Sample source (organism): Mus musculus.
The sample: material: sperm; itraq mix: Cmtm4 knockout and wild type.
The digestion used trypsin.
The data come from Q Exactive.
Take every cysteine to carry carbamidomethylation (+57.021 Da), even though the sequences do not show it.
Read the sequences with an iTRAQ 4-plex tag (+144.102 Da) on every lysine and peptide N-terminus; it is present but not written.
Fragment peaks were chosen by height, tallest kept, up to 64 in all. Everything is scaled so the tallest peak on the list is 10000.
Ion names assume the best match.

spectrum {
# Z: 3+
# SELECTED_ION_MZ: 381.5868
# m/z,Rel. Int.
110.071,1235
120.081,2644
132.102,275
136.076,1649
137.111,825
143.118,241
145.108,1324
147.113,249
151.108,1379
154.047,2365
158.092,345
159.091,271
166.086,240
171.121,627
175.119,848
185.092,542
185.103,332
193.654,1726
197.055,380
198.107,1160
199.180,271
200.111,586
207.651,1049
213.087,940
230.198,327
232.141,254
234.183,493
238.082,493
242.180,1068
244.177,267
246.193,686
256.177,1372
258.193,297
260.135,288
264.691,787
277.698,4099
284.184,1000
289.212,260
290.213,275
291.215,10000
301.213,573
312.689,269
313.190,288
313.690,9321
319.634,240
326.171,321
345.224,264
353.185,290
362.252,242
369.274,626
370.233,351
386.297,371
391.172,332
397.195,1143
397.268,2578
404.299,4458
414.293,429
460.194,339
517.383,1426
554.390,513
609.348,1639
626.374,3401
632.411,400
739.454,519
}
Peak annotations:
whole tag 145.108
b1++ 151.108
int PD-CO 185.092
b2++ 207.651
int PD 213.087
b3++ 256.177
y1 291.215
b1 301.213
b4++ 313.690
int LPD 326.171
b5++ 370.233
a2 386.297
b2-NH3 397.268
y2 404.299
b2 414.293
y3 517.383
b4-NH3 609.348
b4 626.374
y4 632.411
b5 739.454
Suggested sequence: RLPDLIK (very strong)
Molecular formula: C47[13C]6H95N13[15N]2O12
Precursor error: -3.6 ppm
Share of listed intensity explained: 57%
From protein: Glutamine--fructose-6-phosphate aminotransferase [isomerizing] 1 (Gfpt1, P47856)
Location: 528-534
Taxon: Mus musculus
Neutral mass: 1141.739 Da
Residues whose order the peaks leave open: none